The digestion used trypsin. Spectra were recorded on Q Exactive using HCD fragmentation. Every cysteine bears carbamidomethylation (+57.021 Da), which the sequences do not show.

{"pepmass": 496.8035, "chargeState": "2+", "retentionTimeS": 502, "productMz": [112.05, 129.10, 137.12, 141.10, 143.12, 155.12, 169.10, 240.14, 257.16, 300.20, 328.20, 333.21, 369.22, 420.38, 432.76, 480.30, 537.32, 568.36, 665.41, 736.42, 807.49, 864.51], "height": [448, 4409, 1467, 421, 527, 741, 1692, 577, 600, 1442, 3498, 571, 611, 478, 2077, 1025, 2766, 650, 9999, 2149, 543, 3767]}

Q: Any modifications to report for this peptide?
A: No, none.

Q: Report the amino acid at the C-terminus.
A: Lysine, symbol K.

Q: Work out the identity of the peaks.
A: {"y6": 665.41, "y1-H2O": 129.10, "y9": 864.51, "b4": 328.20, "y9++": 432.76, "b2-NH3": 169.10, "a4": 300.20, "y4-NH3": 480.30, "y5": 568.36, "b3": 257.16, "b3-NH3": 240.14, "y6++": 333.21, "y8": 807.49}

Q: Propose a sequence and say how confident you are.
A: KGAAPAPPRK
Posterior probability: 99%

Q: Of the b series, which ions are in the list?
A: b3 and b4.

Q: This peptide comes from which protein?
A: Treacle protein (TCOF1, Q13428), residues 449 to 458.